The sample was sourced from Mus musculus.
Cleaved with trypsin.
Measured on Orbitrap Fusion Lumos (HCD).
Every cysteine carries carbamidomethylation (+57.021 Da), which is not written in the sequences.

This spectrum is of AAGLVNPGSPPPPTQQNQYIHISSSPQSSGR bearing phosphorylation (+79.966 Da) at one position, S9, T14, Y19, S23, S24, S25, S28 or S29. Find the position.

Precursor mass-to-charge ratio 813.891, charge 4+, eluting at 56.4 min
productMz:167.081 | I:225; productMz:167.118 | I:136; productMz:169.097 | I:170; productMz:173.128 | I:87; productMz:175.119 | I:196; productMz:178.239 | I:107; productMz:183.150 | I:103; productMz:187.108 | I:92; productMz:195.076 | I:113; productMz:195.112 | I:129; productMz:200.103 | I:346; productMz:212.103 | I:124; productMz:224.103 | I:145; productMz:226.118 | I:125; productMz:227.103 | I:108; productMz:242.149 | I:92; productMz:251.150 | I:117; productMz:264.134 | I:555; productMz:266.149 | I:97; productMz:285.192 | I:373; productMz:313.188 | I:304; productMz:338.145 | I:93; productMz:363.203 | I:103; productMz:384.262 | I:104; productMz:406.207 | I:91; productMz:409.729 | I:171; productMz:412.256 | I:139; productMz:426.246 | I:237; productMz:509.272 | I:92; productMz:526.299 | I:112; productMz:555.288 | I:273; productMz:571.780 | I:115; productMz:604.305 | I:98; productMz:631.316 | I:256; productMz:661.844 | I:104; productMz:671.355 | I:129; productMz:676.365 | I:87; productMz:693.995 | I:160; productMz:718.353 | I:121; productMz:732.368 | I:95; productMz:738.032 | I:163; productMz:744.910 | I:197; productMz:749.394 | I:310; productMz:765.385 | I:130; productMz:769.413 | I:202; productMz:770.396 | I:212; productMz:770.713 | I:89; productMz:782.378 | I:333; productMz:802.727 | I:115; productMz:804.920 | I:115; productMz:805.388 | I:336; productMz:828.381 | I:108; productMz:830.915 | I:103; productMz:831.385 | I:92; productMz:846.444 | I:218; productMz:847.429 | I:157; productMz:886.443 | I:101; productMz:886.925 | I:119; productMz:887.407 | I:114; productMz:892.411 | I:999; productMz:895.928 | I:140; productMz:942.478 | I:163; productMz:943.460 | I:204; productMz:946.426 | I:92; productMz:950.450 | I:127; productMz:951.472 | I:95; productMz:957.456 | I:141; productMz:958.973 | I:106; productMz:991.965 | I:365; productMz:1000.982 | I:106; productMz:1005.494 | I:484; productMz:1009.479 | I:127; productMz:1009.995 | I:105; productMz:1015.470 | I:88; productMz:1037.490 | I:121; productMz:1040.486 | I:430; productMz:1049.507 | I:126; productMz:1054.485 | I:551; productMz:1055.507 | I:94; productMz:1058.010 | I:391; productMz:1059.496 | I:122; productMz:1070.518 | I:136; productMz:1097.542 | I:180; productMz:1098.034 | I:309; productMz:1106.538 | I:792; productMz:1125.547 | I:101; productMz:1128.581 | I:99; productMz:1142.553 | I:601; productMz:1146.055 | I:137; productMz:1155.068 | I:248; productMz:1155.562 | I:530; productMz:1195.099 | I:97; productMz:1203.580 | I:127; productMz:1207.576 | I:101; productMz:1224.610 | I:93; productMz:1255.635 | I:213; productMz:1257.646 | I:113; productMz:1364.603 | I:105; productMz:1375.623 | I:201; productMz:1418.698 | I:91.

Judged by y19^2 at 1058.010, y20^2 at 1106.538 and y21^2 at 1155.068, the fit is to S9 and not to T14. Placement on S9 fits y19^2 at 1058.010, y20^2 at 1106.538 and y21^2 at 1155.068; placement on Y19 does not. Agreement with y9 at 892.411, y20^2 at 1106.538 and y11 at 1142.553 is found for S9 but not for S23. The peptide is AAGLVNPGS(+79.97)PPPPTQQNQYIHISSSPQSSGR, with the modification on S9.

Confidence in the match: very strong
Peaks accounted for: y9 = 892.411, y20^2 = 1106.538, y11 = 1142.553, y21^2 iso1 = 1155.562, y10 = 1005.494, y19^2 = 1058.010, a4 = 285.192, b3 = 200.103, y8 = 805.388, b9-98 = 749.394, y20-17^2 = 1098.034, b4 = 313.188, y6 = 631.316, y21^2 = 1155.068, b10-98 = 846.444, y12 = 1255.635, y1 = 175.119, y20-18^2 = 1097.542, y20^3 = 738.032, b5 = 412.256, y21-18^2 = 1146.055, int(PP-28) = 167.118, y14-17^2 = 765.385, int(PP) = 195.112, y17-17^2 = 950.450, y22^2 = 1203.580, y18^2 = 1009.479, y19-17^2 = 1049.507, int(PQ) = 226.118, int(NP) = 212.103, y29^3 = 1037.490, y7 = 718.353, int(IH) = 251.150, y22^3 = 802.727, y11^2 = 571.780, b6 = 526.299, y17^2 = 958.973, y18-17^2 = 1000.982, a5 = 384.262, y15^2 = 830.915, y11-17 = 1125.547, y22-17^2 = 1195.099, b23^2 = 1224.610, int(AGL) = 242.149, b6-17 = 509.272, y4 = 406.207, y13 = 1418.698